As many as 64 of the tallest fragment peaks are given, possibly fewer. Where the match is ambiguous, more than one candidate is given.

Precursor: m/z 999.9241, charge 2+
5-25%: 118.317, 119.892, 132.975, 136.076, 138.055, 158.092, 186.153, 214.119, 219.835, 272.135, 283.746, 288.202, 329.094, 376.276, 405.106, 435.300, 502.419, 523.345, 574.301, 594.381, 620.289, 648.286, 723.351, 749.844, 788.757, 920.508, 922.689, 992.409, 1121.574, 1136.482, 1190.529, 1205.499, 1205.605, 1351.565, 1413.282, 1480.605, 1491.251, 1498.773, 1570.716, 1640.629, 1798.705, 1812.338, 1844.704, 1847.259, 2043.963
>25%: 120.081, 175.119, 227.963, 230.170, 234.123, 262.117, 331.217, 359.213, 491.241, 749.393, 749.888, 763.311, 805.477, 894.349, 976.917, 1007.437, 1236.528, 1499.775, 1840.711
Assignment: (tmt)-EC(cam)EDMIES(fo)QEAMNR
How sure: fairly confident
Modified residues: a TMT 6/10/11-plex tag on the N-terminus, carbamidomethylation on C2 and formylation on S8; Theoretical neutral mass: 1997.8332 Da; Mass error: +0.2 ppm; Bonds covered: 10 of 13; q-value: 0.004; Stretches of unproven order: S8-Q9, A11-N13
Peak assignments:
m/z 158.092: y1-NH3
m/z 175.119: y1
m/z 230.170: intact tag
m/z 272.135: y2-NH3
m/z 331.217: a1
m/z 359.213: b1
m/z 405.106: int. C(cam)ED
m/z 491.241: y4
m/z 620.289: y5
m/z 648.286: b3
m/z 763.311: b4
m/z 894.349: b5
m/z 992.409: y8
m/z 1007.437: b6
m/z 1136.482: b7
m/z 1236.528: y10
m/z 1351.565: y11
m/z 1480.605: y12
m/z 1640.629: y13

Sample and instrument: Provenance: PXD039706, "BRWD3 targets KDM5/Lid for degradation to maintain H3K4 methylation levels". The sample material stems from Drosophila melanogaster. Protease for the digest: trypsin. Peptides were fragmented with HCD and the spectra were recorded on Orbitrap Fusion.